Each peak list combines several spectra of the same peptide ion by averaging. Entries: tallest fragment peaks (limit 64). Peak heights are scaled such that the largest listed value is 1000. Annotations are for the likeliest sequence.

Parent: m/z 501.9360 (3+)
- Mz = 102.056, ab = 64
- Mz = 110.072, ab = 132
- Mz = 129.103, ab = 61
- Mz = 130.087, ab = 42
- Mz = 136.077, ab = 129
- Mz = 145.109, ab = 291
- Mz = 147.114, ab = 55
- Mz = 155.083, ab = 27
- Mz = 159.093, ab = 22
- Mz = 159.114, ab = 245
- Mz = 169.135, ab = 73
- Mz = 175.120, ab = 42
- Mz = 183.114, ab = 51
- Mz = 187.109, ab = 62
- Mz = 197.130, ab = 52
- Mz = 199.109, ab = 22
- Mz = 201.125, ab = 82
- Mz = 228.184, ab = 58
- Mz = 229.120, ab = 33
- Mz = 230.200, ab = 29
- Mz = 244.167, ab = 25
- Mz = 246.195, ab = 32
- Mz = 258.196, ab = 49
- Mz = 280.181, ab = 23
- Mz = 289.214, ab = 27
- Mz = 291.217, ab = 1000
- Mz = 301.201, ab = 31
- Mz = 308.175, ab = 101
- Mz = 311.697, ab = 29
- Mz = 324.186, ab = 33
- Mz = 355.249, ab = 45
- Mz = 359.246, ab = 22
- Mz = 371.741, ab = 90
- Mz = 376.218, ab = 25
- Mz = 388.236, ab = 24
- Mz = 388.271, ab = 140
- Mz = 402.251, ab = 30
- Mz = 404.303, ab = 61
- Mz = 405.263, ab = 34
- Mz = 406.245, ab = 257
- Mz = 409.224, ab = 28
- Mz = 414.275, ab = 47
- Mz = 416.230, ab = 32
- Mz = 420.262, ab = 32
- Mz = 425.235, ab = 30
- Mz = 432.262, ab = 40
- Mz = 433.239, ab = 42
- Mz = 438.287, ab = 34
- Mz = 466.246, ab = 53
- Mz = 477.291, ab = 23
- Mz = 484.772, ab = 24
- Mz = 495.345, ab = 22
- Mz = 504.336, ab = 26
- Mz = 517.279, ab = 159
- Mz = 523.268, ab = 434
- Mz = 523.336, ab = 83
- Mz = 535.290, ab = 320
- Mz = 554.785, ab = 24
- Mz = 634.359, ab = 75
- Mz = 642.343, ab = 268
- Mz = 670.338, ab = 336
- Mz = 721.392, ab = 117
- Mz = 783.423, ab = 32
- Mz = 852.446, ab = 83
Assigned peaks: y1 (291.217), b4 (523.268), b5 (670.338), y3 (535.290), whole tag (145.109), a5 (642.343), y2 (406.245), internal SV-CO (159.114), y3-H2O (517.279), imm(Y) (136.077), y5 (721.392), b1 (308.175), b7-H2O (852.446), internal IS (201.125), y4 (634.359), imm(E) (102.056), internal SV (187.109), b3 (466.246), internal IS-H2O (183.114), internal VE (229.120), b6 (783.423), b2 (409.224), y2-H2O (388.236), a1 (280.181)
Best hit: (itraq4)-YTGGFISVEDK(itraq4) 0.99
Modifications: an iTRAQ 4-plex tag on the N-terminus and an iTRAQ 4-plex tag on K11
Monoisotopic mass: 1502.7860 Da
Intensity explained: 71%
Stretches of unproven order: none

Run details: The sample was sourced from Plasmodium falciparum. The experiment used HCD for fragmentation.